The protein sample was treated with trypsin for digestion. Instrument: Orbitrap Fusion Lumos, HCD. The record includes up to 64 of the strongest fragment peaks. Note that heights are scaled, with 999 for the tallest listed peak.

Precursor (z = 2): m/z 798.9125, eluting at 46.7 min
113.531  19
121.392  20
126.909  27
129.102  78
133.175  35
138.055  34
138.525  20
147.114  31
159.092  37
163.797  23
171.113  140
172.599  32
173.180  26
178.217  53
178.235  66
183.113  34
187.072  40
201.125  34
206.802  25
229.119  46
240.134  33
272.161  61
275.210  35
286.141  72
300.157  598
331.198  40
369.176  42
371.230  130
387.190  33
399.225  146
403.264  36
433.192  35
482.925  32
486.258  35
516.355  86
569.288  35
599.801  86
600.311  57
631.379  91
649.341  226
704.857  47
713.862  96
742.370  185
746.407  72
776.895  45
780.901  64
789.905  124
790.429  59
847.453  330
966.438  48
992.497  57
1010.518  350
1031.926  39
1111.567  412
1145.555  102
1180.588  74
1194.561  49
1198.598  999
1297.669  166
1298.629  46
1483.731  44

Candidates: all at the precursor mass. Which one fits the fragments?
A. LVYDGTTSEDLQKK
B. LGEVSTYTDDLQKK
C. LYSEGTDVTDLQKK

Option B. The b and y ion matches total 10 for A, 22 for B and 9 for C.

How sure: 99%
Peak labels: {"y1-H2O": 129.102, "y1": 147.114, "b2": 171.113, "int. GE": 187.072, "int. EV-CO": 201.125, "int. EV": 229.119, "a3": 272.161, "y2": 275.210, "int. GEV": 286.141, "b3": 300.157, "a4": 371.230, "b4": 399.225, "y3": 403.264, "b5": 486.258, "y4": 516.355, "y10++": 599.801, "y5": 631.379, "y11++": 649.341, "y12-H2O++": 704.857, "y12++": 713.862, "y13++": 742.370, "y6": 746.407, "p-H2O++": 789.905, "y7": 847.453, "b9": 966.438, "y8": 1010.518, "y9": 1111.567, "y10-H2O": 1180.588, "b11": 1194.561, "y10": 1198.598, "y11": 1297.669, "y13": 1483.731}